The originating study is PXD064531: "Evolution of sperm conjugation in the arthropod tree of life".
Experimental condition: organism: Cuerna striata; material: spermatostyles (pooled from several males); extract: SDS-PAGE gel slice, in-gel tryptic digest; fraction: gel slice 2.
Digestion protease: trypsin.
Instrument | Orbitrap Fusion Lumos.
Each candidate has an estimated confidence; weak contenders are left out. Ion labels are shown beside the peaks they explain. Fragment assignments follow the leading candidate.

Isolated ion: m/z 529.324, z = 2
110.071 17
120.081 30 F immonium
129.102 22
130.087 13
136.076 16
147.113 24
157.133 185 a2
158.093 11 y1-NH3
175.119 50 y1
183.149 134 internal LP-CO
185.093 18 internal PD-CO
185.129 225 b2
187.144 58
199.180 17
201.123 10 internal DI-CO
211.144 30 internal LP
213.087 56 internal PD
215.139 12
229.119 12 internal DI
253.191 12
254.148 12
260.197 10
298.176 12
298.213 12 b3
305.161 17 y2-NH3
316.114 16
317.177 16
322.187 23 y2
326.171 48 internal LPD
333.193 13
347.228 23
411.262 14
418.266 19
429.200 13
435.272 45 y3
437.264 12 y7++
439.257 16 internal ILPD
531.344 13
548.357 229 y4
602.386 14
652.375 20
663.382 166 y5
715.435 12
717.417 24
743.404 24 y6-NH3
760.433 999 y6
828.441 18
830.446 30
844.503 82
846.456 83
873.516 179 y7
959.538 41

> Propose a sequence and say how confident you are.
AILPDIIFR
Probability correct: 99%

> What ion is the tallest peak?
The signal at m/z 760.433 is annotated y6: the last 6 residues (PDIIFR), charge 1+.